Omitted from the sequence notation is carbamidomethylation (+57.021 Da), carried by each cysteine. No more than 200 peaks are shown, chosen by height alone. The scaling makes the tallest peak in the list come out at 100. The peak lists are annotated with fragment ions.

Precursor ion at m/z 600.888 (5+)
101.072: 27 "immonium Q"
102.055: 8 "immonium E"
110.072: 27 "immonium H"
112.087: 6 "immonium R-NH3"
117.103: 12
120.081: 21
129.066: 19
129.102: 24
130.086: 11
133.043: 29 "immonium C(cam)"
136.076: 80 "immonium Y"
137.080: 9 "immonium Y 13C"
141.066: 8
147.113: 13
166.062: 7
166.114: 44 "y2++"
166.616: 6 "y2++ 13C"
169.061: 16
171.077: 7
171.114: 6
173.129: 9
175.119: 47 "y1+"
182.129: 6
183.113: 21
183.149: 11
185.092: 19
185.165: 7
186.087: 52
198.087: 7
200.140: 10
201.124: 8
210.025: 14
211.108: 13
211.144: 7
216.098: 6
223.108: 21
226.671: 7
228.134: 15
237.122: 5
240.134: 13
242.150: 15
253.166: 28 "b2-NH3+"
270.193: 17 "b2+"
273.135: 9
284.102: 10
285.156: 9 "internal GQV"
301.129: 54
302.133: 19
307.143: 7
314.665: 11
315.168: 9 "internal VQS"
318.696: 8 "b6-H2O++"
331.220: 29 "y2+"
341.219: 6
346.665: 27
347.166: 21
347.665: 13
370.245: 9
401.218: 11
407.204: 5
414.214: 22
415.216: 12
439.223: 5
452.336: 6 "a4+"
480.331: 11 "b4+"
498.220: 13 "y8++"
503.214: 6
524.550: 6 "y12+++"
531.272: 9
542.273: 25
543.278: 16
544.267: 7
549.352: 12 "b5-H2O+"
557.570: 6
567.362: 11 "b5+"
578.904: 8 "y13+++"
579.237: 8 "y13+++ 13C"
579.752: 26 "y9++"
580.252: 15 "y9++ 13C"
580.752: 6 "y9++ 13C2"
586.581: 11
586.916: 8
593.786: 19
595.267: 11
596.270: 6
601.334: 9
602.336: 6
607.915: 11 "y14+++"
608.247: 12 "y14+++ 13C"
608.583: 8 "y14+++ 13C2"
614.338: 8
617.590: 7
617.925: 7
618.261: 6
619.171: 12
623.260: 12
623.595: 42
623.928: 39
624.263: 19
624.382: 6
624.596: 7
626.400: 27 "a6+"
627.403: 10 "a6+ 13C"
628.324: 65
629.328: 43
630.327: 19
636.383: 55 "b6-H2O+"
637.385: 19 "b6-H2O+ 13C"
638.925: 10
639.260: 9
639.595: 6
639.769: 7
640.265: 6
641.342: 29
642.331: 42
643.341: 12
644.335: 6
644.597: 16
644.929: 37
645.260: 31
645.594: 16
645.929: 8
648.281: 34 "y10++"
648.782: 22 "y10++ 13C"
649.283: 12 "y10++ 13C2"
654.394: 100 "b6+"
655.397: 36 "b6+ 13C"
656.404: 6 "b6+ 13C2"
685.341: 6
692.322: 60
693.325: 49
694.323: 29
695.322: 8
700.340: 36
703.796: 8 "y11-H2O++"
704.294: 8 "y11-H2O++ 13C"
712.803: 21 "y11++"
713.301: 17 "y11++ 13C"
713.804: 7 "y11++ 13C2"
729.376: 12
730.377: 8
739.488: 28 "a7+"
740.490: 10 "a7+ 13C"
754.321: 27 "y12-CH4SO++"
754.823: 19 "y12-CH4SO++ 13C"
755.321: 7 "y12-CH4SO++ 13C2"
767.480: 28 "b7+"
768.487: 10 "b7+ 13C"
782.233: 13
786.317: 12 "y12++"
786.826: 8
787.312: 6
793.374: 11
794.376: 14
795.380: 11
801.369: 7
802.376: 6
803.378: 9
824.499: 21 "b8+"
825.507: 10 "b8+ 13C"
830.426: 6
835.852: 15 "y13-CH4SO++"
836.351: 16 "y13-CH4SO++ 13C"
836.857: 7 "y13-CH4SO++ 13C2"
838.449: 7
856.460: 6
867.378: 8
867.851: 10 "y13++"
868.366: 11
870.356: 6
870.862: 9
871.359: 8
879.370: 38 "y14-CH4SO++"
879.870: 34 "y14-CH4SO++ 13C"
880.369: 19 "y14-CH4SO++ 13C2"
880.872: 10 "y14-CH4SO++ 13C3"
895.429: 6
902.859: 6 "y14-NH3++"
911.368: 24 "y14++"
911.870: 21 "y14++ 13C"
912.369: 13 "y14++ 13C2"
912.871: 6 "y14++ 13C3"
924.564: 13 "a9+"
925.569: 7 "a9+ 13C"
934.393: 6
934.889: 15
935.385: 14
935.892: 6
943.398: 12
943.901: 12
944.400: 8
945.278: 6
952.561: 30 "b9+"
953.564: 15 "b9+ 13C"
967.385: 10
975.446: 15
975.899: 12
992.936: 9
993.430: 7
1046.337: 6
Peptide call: IRPISSIGQVQSYM[Oxidation]EHYCNSSTDRR
Est. probability: 99%
Protein match: Sperm acrosome-associated protein 9 (SPACA9, Q96E40)
Protein's organism: Homo sapiens
Neutral mass: 2999.404 Da
Order not shown by the fragments: I1-R2, P3-I4, V10-Q11, C18-D23

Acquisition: The sample was obtained from Homo sapiens. The digest was prepared with trypsin. Precursor fragmentation: HCD.